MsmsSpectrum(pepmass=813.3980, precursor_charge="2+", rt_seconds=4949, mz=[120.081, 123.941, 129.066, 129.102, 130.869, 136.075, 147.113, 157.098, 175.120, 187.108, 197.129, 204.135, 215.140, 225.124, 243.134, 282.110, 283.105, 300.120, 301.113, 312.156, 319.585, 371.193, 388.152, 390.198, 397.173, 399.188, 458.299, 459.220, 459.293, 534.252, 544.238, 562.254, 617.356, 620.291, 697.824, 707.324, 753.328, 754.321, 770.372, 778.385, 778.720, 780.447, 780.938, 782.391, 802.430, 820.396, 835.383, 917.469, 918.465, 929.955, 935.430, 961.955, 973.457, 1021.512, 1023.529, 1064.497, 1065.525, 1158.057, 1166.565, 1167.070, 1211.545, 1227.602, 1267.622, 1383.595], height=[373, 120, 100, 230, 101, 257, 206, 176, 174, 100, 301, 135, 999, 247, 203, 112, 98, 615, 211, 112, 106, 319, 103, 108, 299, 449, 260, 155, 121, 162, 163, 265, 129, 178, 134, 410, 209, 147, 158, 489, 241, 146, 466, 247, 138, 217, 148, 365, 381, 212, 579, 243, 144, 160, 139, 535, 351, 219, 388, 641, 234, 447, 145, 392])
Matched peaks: y1 (147.113); y2 (204.135); y5 (459.293); y7 (617.356); y10 (917.469); y12 (1227.602); b3 (300.120); b4 (399.188); b5 (562.254); y1-H2O (129.102); y2-NH3 (187.108); b3-H2O (282.110); b5-H2O (544.238); a2 (157.098); a4 (371.193); int. GEN-H2O (283.105); int. GEN (301.113); int. PDV (312.156); imm. F (120.081); imm. Y (136.075); y10+i (918.465)
Proposed peptides: {"SPDVYFGENGTIAAGK": "confident, 99%"}
Formula: C72H108N18O25; Precursor error: +5.0 ppm; Share of listed intensity explained: 32%; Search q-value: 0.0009; Organism: Saccharomyces cerevisiae

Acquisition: Organism: Saccharomyces cerevisiae. FLAG-tagged Xrn1 interactome affinity purified from yeast, separated by SDS-PAGE, in-gel trypsin digestion, LC-MS/MS on Q Exactive. Experimental condition: treatment: anti-FLAG pull-down (bait Xrn1-FLAG); extract: SDS-PAGE in-gel tryptic digest. The protease here was trypsin. The fragmentation method was HCD, and the measurements were made on Q Exactive.